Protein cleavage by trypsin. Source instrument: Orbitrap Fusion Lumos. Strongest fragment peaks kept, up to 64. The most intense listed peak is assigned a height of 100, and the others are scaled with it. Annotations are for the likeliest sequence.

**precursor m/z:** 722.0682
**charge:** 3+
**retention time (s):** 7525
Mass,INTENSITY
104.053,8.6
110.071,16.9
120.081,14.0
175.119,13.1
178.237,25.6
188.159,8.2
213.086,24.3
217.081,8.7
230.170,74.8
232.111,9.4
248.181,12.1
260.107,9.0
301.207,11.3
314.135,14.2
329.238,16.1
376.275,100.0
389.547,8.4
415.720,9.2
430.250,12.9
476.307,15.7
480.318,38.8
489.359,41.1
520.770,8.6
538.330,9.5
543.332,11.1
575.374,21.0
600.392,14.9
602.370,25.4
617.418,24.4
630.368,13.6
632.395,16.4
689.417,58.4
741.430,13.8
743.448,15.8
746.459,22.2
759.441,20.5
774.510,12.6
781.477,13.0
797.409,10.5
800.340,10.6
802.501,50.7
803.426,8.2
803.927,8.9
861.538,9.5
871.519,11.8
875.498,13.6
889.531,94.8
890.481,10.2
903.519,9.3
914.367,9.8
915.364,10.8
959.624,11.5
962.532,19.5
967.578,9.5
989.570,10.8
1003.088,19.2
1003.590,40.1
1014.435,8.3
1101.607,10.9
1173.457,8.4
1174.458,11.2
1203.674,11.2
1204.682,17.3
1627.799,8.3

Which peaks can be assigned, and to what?
- y_1, 376.275
- y_2, 489.359
- y_3, 617.418
- y_4, 746.459
- y_5, 875.498
- y_6, 962.532
- b_1, 329.238
- b_2, 476.307
- b_3, 575.374
- b_4, 632.395
- b_5, 689.417
- b_6, 802.501
- b_7, 889.531
- b_9, 1101.607
- y_3-NH3, 600.392
- b_7-H2O, 871.519
- a_6, 774.510
- a_7, 861.538
- int. PD, 213.086
- int. DT, 217.081
- int. PDT, 314.135
- imm(F), 120.081
- whole tag, 230.170

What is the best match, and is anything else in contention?
1) (tmt)-VFVGGLSPDTSEEQIK(tmt) [99%]

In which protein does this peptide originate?
RRM domain-containing protein (HNRNPDL, A0ABI7Z3V7), residues 235 to 250.

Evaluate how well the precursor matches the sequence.
Error in ppm: -0.1 (calculated m/z 722.0682).